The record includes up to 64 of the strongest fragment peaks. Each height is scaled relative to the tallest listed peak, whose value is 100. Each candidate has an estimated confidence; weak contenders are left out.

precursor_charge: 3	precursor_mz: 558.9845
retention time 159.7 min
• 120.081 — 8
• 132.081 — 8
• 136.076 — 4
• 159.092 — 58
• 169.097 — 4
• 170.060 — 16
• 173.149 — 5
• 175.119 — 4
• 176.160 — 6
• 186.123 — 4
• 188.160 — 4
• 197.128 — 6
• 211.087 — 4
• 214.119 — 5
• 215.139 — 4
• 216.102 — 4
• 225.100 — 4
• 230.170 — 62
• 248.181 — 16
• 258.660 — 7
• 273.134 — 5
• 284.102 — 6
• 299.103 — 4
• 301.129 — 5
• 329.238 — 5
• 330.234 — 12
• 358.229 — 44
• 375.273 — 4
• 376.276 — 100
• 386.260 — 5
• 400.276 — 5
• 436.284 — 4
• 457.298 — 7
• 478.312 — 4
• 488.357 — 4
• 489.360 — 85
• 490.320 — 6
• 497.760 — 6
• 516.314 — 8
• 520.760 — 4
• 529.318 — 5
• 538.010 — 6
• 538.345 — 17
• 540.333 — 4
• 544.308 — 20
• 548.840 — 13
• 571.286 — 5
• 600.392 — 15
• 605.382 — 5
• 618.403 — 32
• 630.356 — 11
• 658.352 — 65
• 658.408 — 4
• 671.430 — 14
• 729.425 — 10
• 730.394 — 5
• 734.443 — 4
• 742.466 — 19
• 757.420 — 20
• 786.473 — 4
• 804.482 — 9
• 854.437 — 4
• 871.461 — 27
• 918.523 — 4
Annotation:
y1 +K[TMT6plex]: 376.276
y2 +I: 489.360
y3 +E: 618.403
y4 +W: 804.482
y5 +N: 918.523
b1 +[TMT6plex]-Q: 358.229
b2 +W: 544.308
b3 +N: 658.352
b4 +V: 757.420
b5 +N: 871.461
y3-H2O: 600.392
y4-H2O: 786.473
b5-NH3: 854.437
a1: 330.234
a2: 516.314
a3: 630.356
a4: 729.425
int(NV-CO): 186.123
int(NV): 214.119
int(WN-CO): 273.134
int(WN): 301.129
Imm-W: 159.092
intact tag: 230.170
Candidates, best first:
* [TMT6plex]-QWNVNWEIK[TMT6plex] (prob. 99%)
Modified residues: a TMT 6/10/11-plex tag on the N-terminus and a TMT 6/10/11-plex tag on K9
Chemical formula: C73[13C]8H121N17[15N]2O19
Explained intensity: 70%
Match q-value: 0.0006
Source protein: Fermitin family homolog 2 (FERMT2, Q96AC1)
Position in protein: 614-622
Organism: Homo sapiens

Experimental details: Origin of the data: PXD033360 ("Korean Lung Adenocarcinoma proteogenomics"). The biological source of the sample is Homo sapiens. Experimental condition: material: lung tissue; clinical group: never-smoker lung adenocarcinoma without EGFR or ALK alteration; extract: tryptic peptides, high-pH reversed-phase fraction, global proteome; fraction: 14. Proteins were digested with trypsin. These are HCD spectra acquired on Q Exactive.